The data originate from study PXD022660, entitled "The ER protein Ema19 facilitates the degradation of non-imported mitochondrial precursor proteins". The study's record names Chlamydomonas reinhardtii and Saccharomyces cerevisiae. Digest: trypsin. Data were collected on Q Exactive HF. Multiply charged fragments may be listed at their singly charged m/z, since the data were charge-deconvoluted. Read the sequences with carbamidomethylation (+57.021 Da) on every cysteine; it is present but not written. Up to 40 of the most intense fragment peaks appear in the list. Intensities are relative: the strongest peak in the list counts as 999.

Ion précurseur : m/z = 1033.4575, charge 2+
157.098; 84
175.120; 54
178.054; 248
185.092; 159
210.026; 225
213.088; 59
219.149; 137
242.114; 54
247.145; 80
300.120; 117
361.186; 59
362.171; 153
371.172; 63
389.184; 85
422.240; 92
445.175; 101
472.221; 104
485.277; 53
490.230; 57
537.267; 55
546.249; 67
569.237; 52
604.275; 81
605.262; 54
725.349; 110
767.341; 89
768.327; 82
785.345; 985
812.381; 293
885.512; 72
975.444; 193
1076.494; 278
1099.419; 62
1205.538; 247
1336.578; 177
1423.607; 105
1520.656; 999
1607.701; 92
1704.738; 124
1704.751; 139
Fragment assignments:
* 1520.656 = y13
* 812.381 = y7
* 1076.494 = y9
* 1205.538 = y10
* 975.444 = y8
* 1336.578 = y11
* 185.092 = int(PS)
* 362.171 = b3
* 219.149 = a2
* 1704.738 = y15
* 300.120 = int(DPS)
* 725.349 = y6
* 1423.607 = y12
* 445.175 = int(PSME)
* 422.240 = y3
* 1607.701 = y14
* 157.098 = int(PS-CO)
* 247.145 = b2
* 213.088 = int(DP)
* 537.267 = y4
Call: VFDPSPSMETYSSTDFQK (99%)
Mods: none
Chemical formula: C91H132N20O33S
Precursor mass error: +0.9 ppm
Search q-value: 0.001
Protein: Coatomer subunit beta (SEC26, P41810)
Position in protein: 13-30
Organism: Saccharomyces cerevisiae
Peptide ends: one end was not made by the enzyme